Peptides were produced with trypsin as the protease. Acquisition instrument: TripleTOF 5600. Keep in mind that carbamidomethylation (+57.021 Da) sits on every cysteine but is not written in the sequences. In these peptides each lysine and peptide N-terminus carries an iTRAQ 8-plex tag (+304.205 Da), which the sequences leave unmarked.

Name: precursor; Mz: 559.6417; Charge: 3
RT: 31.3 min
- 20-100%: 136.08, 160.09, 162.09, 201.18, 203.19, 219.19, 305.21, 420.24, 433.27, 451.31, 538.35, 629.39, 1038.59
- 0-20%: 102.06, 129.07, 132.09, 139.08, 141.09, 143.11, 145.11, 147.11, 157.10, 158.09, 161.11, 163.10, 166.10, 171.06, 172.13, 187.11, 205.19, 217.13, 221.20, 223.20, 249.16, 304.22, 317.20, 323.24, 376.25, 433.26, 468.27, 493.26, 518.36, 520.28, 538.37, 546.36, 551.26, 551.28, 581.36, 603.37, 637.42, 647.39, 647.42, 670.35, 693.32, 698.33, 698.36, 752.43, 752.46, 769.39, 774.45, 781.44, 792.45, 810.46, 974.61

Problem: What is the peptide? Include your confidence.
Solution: DMFAEQLSK
Reliability: very strong, 99%

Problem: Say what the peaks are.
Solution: immonium E = 102.06 | tag ion = 305.21 | b1 = 420.24 | y1 = 451.31 | y2 = 538.35 | b2 = 551.28 | a3 = 670.35 | b3 = 698.36 | b4 = 769.39